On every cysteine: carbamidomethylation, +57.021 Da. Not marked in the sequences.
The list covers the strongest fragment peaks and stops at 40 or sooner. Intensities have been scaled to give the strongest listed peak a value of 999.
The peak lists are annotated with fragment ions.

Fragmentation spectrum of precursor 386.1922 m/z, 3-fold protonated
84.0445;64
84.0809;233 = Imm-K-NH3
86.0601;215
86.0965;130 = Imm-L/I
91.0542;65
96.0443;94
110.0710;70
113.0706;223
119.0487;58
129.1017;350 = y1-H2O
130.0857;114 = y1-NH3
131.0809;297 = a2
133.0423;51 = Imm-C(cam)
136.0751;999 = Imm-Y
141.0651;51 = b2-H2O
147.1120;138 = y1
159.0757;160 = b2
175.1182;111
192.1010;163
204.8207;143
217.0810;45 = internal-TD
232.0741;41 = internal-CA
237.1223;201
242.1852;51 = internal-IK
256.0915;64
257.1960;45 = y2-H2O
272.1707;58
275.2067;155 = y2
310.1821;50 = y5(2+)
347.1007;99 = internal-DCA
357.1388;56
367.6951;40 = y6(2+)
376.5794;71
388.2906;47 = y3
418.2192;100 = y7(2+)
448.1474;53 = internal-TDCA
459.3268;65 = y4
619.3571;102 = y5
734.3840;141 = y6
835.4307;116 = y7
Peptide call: GTYTDCAIKK [very high, 99%]
Mass error: -4.0 ppm | Measured neutral mass: 1155.555 Da | Residues the ladder does not order: G1-T2

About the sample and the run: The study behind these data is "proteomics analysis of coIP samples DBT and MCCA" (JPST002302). The sample was sourced from Mus musculus. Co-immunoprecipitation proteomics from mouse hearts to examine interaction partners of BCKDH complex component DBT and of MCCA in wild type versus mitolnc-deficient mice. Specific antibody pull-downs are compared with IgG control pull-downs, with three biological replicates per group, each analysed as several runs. enzyme=trypsin. For these measurements the instrument was Q Exactive and fragmentation was done by HCD.